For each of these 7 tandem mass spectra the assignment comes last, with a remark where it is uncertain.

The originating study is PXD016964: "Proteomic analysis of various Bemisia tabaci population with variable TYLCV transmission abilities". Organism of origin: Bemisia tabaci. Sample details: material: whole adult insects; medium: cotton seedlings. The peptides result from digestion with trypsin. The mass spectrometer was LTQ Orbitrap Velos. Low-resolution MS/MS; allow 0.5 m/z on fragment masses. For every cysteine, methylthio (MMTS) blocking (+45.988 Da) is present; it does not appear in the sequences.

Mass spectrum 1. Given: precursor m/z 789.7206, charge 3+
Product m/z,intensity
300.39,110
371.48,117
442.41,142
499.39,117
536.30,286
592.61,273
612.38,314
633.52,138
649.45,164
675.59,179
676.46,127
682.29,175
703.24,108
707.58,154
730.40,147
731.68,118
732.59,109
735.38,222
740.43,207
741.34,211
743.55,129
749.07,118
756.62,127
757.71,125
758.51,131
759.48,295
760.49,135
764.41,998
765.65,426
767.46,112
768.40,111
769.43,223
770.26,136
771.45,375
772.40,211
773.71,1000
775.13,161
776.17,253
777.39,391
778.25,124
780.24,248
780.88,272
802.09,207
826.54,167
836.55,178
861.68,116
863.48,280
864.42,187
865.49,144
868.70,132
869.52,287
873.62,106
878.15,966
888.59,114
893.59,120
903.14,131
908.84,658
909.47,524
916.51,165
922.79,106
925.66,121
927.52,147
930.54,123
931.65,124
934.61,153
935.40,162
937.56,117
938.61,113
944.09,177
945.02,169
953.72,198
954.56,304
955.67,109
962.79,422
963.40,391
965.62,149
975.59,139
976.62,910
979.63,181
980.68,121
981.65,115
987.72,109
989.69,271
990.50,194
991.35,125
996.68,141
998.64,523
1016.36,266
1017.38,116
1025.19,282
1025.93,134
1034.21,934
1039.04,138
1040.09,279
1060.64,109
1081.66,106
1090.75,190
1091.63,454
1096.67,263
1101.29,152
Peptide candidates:
* DAIAAGIFNDLGSGSNVDLCVIR picked at isotope +1 95%
Assigned peaks: y4 at 536.30, y5 +L at 649.45, y6 +D at 764.41, y7 +V at 863.48, y12 2+ at 633.52, y16 2+ at 878.15, y17 2+ +I at 934.61, y18 2+ +G at 962.79, y19 2+ +A at 998.64, y20 2+ +A at 1034.21, y21 2+ +I at 1090.75, b7 at 612.38, b8 +F at 759.48, b17 2+ at 802.09, b21 2+ at 1040.09, b22 2+ +I at 1096.67, b8 iso1 at 760.49, y7 iso1 at 864.42

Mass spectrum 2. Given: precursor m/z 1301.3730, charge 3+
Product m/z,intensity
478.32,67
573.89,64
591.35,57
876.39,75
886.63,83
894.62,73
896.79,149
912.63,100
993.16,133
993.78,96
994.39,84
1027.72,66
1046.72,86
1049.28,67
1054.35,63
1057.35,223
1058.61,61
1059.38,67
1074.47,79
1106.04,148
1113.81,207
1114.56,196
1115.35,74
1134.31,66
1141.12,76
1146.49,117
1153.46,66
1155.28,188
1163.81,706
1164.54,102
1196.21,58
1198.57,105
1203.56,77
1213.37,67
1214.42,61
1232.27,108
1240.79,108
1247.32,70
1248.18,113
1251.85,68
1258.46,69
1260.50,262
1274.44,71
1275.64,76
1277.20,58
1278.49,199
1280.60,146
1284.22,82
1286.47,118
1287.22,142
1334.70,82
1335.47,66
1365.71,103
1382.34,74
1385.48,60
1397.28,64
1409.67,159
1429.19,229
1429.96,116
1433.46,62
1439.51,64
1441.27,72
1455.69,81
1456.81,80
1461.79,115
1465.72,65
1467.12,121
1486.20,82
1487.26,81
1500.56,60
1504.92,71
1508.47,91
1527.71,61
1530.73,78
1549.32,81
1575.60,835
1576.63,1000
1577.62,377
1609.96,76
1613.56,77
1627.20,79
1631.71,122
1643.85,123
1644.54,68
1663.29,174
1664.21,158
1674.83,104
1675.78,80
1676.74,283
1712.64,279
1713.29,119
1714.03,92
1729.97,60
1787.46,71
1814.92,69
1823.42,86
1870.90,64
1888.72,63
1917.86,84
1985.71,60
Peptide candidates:
* NQVIVAHPVNPPYFVPLVELVPAEWTDSLVVTTTR picked at isotope +1 65%
* N(deam)QVIVAHPVNPPYFVPLVELVPAEWTDSLVVTTTR 15%
* NQVIVAHPVN(deam)PPYFVPLVELVPAEWTDSLVVTTTR 10%
A deamidated peptide is hard to tell from a heavier isotope of the unmodified one.
Assigned peaks, taking the likeliest candidate: y8 at 876.39, y11 +WTD at 1278.49, y14 +PAE at 1575.60, y15 +V at 1674.83, b14 at 1576.63, b18 2+ at 993.16, b19 2+ +E at 1057.35, b21 2+ +LV at 1163.81, b23 2+ +PA at 1248.18, b26 2+ +EWT at 1455.69, b30 2+ at 1663.29, b31 2+ +V at 1712.64, y10-H2O at 1074.47, y11-H2O at 1260.50, b10-H2O at 1054.35, y20 2+ or b20 2+ at 1113.81, b14 iso1 at 1577.62

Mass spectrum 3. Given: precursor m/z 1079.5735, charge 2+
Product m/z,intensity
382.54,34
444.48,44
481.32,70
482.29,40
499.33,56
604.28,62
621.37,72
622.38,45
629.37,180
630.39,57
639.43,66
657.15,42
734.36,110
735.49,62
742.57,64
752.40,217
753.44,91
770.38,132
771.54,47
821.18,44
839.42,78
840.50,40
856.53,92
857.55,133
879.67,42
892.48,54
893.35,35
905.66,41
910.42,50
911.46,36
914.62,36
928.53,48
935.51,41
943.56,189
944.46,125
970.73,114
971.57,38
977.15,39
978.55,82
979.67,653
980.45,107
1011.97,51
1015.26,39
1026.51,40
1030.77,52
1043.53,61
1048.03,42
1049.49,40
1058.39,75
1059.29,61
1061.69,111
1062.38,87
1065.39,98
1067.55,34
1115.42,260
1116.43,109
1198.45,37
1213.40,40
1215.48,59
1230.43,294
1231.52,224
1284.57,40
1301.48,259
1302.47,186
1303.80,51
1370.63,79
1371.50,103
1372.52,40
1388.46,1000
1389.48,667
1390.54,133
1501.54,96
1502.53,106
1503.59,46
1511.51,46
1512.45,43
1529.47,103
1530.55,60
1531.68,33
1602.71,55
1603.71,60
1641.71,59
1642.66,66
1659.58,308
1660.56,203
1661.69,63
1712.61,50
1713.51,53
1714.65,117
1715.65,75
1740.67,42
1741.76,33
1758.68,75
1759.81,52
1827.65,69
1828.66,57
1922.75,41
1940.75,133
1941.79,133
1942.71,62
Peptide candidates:
* SIAQVGTISAN(deam)GDSNIGQLIAK 99%
Assigned peaks: y6 at 629.37, y8 +NI at 856.53, y9 +S at 943.56, y10 +D at 1058.39, y11 +G at 1115.42, y12 +N(deam) at 1230.43, y13 +A at 1301.48, y14 +S at 1388.46, y15 +I at 1501.54, y16 +T at 1602.71, y17 +G at 1659.58, y18 +V at 1758.68, y20 2+ +AQ at 979.67, b7 at 657.15, b8 +I at 770.38, b9 +S at 857.55, b10 +A at 928.53, b11 +N(deam) at 1043.53, b13 +GD at 1215.48, b16 +SNI at 1529.47, b18 +GQ at 1714.65, b19 +L at 1827.65, b20 +I at 1940.75, y12-NH3 at 1213.40, y14-H2O at 1370.63, y14-NH3 at 1371.50, y17-H2O at 1641.71, y17-NH3 at 1642.66, y18-H2O at 1740.67, b8-H2O at 752.40, b10-H2O at 910.42, b13-NH3 at 1198.45, b16-H2O at 1511.51, b20-H2O at 1922.75, y6 iso1 at 630.39, b8-H2O iso1 at 753.44, b8 iso1 at 771.54, y9 iso1 at 944.46, y10 iso1 at 1059.29, y11 iso1 at 1116.43, y12 iso1 at 1231.52, y14-NH3 iso1 at 1372.52, y14 iso1 at 1389.48, y15 iso1 at 1502.53, b16 iso1 at 1530.55, y16 iso1 at 1603.71, y17 iso1 at 1660.56, b18 iso1 at 1715.65, y18 iso1 at 1759.81, b19 iso1 at 1828.66, b20 iso1 at 1941.79

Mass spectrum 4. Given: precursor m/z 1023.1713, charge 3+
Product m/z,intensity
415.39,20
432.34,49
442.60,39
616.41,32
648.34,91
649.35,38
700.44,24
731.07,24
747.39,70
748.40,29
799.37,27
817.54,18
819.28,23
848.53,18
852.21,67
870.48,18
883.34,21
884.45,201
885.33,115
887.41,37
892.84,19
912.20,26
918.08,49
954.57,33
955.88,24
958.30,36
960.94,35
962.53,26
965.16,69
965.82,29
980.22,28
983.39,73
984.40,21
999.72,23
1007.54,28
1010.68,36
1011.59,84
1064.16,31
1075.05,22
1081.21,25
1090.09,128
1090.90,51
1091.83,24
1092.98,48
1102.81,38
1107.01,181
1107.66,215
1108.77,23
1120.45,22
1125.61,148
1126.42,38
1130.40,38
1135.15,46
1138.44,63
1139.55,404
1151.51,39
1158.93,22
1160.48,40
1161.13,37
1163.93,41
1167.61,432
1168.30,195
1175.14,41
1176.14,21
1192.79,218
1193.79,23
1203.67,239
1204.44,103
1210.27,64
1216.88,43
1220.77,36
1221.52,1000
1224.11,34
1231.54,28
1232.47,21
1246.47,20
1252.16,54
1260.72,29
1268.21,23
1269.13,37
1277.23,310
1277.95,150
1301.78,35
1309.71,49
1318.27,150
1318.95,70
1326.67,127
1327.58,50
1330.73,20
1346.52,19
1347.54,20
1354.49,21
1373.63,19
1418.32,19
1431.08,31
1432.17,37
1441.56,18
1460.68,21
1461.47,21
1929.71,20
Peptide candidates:
* EGEVVFGVAHIYASFNDTFVHVTDLSGR picked at isotope +1 99%
Assigned peaks: y4 at 432.34, y6 +TD at 648.34, y7 +V at 747.39, y8 +H at 884.45, y9 +V at 983.39, y11 +TF at 1231.54, y13 +ND at 1460.68, y16 2+ +ASF at 883.34, y19 2+ +HIY at 1090.09, y20 2+ +A at 1125.61, y21 2+ +V at 1175.14, y22 2+ +G at 1203.67, y23 2+ +F at 1277.23, y24 2+ +V at 1326.67, b8 at 817.54, b11 +AHI at 1138.44, b12 +Y at 1301.78, b22 2+ at 1210.27, b23 2+ +T at 1260.72, b24 2+ +D at 1318.27, b8-H2O at 799.37, b10-H2O at 1007.54, y6 iso1 at 649.35, y7 iso1 at 748.40, y8 iso1 at 885.33, y9 iso1 at 984.40, y11 iso1 at 1232.47

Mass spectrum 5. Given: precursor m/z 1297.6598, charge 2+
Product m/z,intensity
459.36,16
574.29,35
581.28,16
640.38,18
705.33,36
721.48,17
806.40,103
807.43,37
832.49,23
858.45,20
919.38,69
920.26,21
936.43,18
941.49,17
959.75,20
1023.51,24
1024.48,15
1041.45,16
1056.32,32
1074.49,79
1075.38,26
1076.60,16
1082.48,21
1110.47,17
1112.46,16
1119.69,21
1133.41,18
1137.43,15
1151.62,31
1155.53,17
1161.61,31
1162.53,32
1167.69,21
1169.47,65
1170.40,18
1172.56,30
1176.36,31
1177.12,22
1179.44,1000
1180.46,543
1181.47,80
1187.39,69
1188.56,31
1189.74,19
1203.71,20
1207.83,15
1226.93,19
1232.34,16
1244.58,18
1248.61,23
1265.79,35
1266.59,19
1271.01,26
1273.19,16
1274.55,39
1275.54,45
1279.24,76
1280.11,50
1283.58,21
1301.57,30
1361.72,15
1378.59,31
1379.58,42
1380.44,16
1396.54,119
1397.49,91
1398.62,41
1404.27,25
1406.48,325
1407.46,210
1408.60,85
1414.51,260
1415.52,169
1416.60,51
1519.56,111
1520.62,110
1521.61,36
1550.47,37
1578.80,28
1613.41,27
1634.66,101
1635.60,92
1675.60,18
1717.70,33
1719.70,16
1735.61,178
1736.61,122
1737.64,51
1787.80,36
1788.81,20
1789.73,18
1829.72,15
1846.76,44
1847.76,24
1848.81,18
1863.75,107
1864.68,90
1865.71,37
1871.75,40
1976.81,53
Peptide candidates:
* IELSSSLQTDINLPYLTMDASGPK picked at isotope +1 98%
Assigned peaks: y6 at 574.29, y7 +M at 705.33, y8 +T at 806.40, y9 +L at 919.38, y10 +Y at 1082.48, y11 +P at 1179.44, y13 +NL at 1406.48, y14 +I at 1519.56, y15 +D at 1634.66, y16 +T at 1735.61, y17 +Q at 1863.75, y18 +L at 1976.81, y21 2+ +SSS at 1119.69, b10 at 1074.49, b11 +I at 1187.39, b12 +N at 1301.57, b13 +L at 1414.51, b16 +PYL at 1787.80, y11-NH3 at 1162.53, y12-H2O at 1274.55, y12-NH3 at 1275.54, y16-H2O at 1717.70, y17-NH3 at 1846.76, b10-H2O at 1056.32, b11-H2O at 1169.47, b12-H2O at 1283.58, b13-H2O at 1396.54, b17-NH3 at 1871.75, y8 iso1 at 807.43, y9 iso1 at 920.26, b10 iso1 at 1075.38, y11 iso1 at 1180.46, b11 iso1 at 1188.56, b13-H2O iso1 at 1397.49, y13 iso1 at 1407.46, b13 iso1 at 1415.52, y14 iso1 at 1520.62, y15 iso1 at 1635.60, y16 iso1 at 1736.61, b16 iso1 at 1788.81, y17-NH3 iso1 at 1847.76, y17 iso1 at 1864.68

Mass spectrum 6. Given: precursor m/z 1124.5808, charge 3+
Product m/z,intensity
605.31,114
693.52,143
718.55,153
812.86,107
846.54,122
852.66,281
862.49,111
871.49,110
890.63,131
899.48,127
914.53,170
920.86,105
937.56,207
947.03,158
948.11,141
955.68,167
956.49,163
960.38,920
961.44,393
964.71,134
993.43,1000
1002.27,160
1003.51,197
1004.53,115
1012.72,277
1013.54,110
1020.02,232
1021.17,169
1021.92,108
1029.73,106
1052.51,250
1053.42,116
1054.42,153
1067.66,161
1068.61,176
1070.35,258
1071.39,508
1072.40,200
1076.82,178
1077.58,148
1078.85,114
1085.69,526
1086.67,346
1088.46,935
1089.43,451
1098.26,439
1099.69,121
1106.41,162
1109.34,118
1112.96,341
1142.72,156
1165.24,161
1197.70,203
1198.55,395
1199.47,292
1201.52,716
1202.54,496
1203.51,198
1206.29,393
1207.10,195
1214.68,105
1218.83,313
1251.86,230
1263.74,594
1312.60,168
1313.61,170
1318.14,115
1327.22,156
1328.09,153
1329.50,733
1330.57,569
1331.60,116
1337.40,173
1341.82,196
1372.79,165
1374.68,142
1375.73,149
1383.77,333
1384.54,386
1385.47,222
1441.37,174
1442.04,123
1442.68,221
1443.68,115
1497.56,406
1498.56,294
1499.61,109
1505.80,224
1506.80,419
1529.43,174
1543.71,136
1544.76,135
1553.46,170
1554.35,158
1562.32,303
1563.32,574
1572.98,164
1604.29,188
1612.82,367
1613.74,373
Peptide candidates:
* ILNFHMNSLQWIDQSTLQIQNQLDEITK picked at isotope +1 95%
Assigned peaks: y5 at 605.31, y8 +NQL at 960.38, y9 +Q at 1088.46, y10 +I at 1201.52, y11 +Q at 1329.50, y12 +L at 1442.68, y13 +T at 1543.71, y16 2+ +DQS at 937.56, y24 2+ at 1442.04, b10 at 1198.55, b11 +W at 1384.54, b12 +I at 1497.56, b15 2+ +DQS at 914.53, b18 2+ +TLQ at 1085.69, b20 2+ +IQ at 1206.29, b22 2+ +NQ at 1327.22, b23 2+ +L at 1383.77, b24 2+ +D at 1441.37, b25 2+ +E at 1505.80, b26 2+ +I at 1562.32, b27 2+ +T at 1612.82, y11-NH3 at 1312.60, b9 or y9-H2O at 1070.35, y8 iso1 at 961.44, y9 iso1 at 1089.43, b10 iso1 at 1199.47, y10 iso1 at 1202.54, y11-NH3 iso1 at 1313.61, y11 iso1 at 1330.57, b11 iso1 at 1385.47, y12 iso1 at 1443.68, b12 iso1 at 1498.56, y13 iso1 at 1544.76

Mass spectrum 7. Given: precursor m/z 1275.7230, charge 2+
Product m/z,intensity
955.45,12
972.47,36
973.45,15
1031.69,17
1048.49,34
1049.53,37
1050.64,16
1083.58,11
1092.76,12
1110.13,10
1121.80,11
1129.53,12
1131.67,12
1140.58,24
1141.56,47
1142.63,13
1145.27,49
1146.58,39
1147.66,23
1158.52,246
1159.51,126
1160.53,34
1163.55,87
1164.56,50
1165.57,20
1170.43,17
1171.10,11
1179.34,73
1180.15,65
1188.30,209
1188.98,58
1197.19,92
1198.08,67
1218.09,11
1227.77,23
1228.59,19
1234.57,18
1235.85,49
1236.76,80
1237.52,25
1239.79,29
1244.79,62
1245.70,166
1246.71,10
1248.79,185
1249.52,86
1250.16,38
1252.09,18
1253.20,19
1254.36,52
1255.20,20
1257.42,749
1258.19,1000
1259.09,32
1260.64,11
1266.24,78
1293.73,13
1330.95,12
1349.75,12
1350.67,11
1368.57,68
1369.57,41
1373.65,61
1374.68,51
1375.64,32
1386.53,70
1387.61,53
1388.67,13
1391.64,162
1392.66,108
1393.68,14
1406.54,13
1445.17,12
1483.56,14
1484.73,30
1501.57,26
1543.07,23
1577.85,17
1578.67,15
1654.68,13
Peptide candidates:
* RRPLVIIAEDIDGEALSTLVVNR picked at isotope +1 85%
Assigned peaks: y9 at 972.47, y11 +GE at 1158.52, y13 +ID at 1386.53, y14 +D at 1501.57, y22 2+ at 1197.19, b9 at 1048.49, b10 +D at 1163.55, b12 +ID at 1391.64, y11-H2O at 1140.58, y11-NH3 at 1141.56, y13-H2O at 1368.57, y14-NH3 at 1484.73, b10-NH3 at 1146.58, b12-H2O at 1373.65, b22 2+ or y22-H2O 2+ at 1188.30, y9 iso1 at 973.45, y11-NH3 iso1 at 1142.63, b10-NH3 iso1 at 1147.66, y11 iso1 at 1159.51, b10 iso1 at 1164.56, y13 iso1 at 1387.61, b12 iso1 at 1392.66